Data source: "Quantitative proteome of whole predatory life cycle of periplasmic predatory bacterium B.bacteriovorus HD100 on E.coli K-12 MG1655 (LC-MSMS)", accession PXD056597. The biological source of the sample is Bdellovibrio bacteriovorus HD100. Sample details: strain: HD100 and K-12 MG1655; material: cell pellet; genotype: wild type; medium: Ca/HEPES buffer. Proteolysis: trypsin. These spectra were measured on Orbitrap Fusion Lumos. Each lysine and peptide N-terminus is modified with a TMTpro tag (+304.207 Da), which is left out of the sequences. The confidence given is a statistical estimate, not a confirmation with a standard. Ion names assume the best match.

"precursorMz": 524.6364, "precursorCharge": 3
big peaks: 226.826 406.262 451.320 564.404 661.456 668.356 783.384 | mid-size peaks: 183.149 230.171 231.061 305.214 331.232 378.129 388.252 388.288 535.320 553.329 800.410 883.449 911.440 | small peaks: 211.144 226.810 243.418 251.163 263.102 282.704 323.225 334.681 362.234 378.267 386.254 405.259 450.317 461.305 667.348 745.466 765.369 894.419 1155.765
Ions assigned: 183.149 (PI-CO internal); 211.144 (PI internal); 231.061 (DD internal); 263.102 (FD internal); 282.704 (y2^2); 305.214 (whole tag); 331.232 (y3^2); 378.129 (FDD internal); 378.267 (a1); 406.262 (b1); 451.320 (y1); 535.320 (b2-H2O); 553.329 (b2); 564.404 (y2); 661.456 (y3); 668.356 (b3); 765.369 (b4-H2O); 783.384 (b4); 883.449 (a5); 894.419 (b5-NH3); 911.440 (b5)
Call: TFDDQPIK
ID confidence: very strong, 99%
Other contenders: none
Calculated mass: 1570.8852 Da
Precursor error: +1.4 ppm
Intensity explained: 81%
Protein: Uncharacterized protein (Bd2683, Q6MJT5)
Residues: 47-54
Species: Bdellovibrio bacteriovorus